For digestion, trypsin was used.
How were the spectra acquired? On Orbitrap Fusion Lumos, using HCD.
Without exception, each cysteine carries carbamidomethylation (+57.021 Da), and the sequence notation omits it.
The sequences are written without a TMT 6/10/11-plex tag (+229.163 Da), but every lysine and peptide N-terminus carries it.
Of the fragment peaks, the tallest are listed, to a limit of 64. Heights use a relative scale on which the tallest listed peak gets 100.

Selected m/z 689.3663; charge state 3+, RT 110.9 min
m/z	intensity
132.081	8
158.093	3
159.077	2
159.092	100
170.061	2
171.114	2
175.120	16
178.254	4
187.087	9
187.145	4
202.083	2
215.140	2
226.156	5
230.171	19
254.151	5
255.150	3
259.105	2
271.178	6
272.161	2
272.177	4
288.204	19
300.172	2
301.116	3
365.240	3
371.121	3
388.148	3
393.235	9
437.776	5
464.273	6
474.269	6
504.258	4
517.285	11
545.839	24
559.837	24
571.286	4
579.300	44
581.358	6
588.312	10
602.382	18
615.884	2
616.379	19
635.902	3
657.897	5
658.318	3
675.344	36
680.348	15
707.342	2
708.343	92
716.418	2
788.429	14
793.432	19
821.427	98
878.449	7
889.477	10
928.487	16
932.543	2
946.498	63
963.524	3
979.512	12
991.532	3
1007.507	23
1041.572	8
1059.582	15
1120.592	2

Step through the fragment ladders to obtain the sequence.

For precursor m/z 689.3663 and charge 3+: neutral mass 2065.077 Da.

y series, read from the C-terminus, starting from water plus a proton (19.018):
y1 175.120: +156.102 = R
y2 288.204: +113.084 = L/I
y(n) 474.269: +186.065 = possibly W, or A + D, or E + G (order not shown)
y(n) 588.312: +114.043 = N
y(n) 675.344: +87.032 = S
y(n) 788.429: +113.085 = L/I
y(n) 889.477: +101.048 = T
y(n) 946.498: +57.021 = G
y(n) 1059.582: +113.084 = L/I
End of the y ladder to MH+: 1006.50 = a gap of unknown composition

In the b series, reading runs from the N-terminus and begins at a proton (1.007):
b1 393.235: +392.228 = Y with the terminal +229.16
b2 464.273: +71.038 = A
b3 579.300: +115.027 = D
b4 708.343: +129.043 = E
b5 821.427: +113.084 = L/I
b6 1007.507: +186.080 = W
b7 1120.592: +113.085 = L/I

What the steps support is YADELWLGTLSN(186.065 Da)LR; they leave the rest open. Mass does not tell L from I, so L stands for either.

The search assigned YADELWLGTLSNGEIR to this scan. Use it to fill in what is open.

186.065: GE, 186.064 by calculation
The peptide's calculated mass is 2065.068 Da.

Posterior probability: 99%
Labelled peaks:
m/z 158.09: y1-17
m/z 159.08: internal GT
m/z 159.09: Imm-W
m/z 171.11: internal LG
m/z 175.12: y1
m/z 187.15: internal TL-28
m/z 202.08: internal SN
m/z 215.14: internal TL
m/z 230.17: intact tag
m/z 254.15: internal LGT-18
m/z 259.11: internal SNG
m/z 271.18: y2-17
m/z 272.16: internal LGT
m/z 272.18: internal LW-28
m/z 288.20: y2
m/z 300.17: internal LW
m/z 301.12: internal NGE
m/z 365.24: a1
m/z 388.15: internal SNGE
m/z 393.24: b1
m/z 464.27: b2
m/z 474.27: y4
m/z 571.29: y5-17
m/z 579.30: b3
m/z 588.31: y5
m/z 658.32: y6-17
m/z 675.34: y6
m/z 680.35: a4
m/z 708.34: b4
m/z 788.43: y7
m/z 793.43: a5
m/z 821.43: b5
m/z 889.48: y8
m/z 928.49: y9-18
m/z 946.50: y9
m/z 979.51: a6
m/z 1007.51: b6
m/z 1041.57: y10-18
m/z 1059.58: y10
m/z 1120.59: b7